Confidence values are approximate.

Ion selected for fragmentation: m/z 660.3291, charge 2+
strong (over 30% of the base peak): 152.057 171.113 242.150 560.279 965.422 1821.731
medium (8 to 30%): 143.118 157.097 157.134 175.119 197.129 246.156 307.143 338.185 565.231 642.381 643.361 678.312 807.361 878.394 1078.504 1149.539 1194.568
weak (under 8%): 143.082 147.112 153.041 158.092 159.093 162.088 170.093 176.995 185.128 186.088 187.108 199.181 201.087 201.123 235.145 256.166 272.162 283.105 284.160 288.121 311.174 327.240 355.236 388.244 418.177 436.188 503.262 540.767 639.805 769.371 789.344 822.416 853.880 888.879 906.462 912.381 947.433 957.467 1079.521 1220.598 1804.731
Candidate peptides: {"VAALSAELEEC(+57.02)K": "high"}
Modified residues: carbamidomethylation on C11
Formula: C55H94N14O21S
Calculated monoisotopic mass: 1318.6439 Da
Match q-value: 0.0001
Taxon: Caenorhabditis elegans
Observed mass: 1318.644 Da
Fragment ions: 147.112 [y1]; 307.143 [y2]; 436.188 [y3]; 565.231 [y4]; 678.312 [y5]; 807.361 [y6]; 878.394 [y7]; 965.422 [y8]; 1078.504 [y9]; 1149.539 [y10]; 1220.598 [y11]; 171.113 [b2]; 242.150 [b3]; 355.236 [b4]; 418.177 [y3-H2O]; 789.344 [y6-H2O]; 947.433 [y8-H2O]; 143.118 [a2]; 327.240 [a4]; 143.082 [int(AA)]; 157.134 [int(AL-CO)]; 185.128 [int(AL)]; 201.087 [int(AE)]; 201.123 [int(LS)]; 256.166 [int(AAL)]; 272.162 [int(ALS)]; 288.121 [int(SAE)]

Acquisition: This one is from Caenorhabditis elegans. Conditions of this sample: material: whole worm lysate, RNA bait pulldown; time: gravid adult; medium: NGM plates with E. coli HB101. The sample was digested using trypsin. MS instrument: Q Exactive. The peak lists were processed by MaxQuant, which moves fragments of known charge to their 1+ m/z.